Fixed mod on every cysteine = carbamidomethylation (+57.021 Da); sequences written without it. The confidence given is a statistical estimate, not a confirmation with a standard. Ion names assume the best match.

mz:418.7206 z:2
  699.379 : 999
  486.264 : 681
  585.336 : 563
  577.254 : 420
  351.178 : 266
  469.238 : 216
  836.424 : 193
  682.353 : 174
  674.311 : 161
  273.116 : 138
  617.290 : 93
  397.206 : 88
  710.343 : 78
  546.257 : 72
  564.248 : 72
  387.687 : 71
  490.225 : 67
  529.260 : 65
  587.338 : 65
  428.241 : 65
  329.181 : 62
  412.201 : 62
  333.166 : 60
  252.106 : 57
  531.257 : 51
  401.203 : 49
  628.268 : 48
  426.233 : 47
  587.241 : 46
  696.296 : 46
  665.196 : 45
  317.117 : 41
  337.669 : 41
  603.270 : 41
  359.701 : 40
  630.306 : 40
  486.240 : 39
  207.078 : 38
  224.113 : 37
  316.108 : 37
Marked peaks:
* 486.264 = y4
* 585.336 = y5 +V
* 699.379 = y6 +N
* 351.178 = b3 +HNV
* 273.116 = y2-NH3
* 469.238 = y4-NH3
* 682.353 = y6-NH3
* 333.166 = b3-H2O
* 224.113 = a2
Leading candidate: HNVPVDR (95%)
PTMs: none | Molecular formula: C35H57N13O11 | Calculated monoisotopic mass: 835.4300 Da | Intensity explained: 57% | Backbone bonds with an ion: 3 of 6 | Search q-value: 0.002 | From protein: TolB protein (CCNA_00115, A0A0H3C2S9) | Location: 888-894 | Species: Caulobacter vibrioides | Neutral mass: 835.427 Da | Specificity: one end was not made by the enzyme

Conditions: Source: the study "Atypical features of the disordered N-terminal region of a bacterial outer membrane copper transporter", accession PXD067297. The biological material was derived from Caulobacter vibrioides NA1000. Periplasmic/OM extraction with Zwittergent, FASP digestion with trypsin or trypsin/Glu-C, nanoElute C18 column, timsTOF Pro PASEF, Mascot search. The sample: strain: NA1000; medium: PYE. Proteolysis: trypsin. Measured on timsTOF Pro.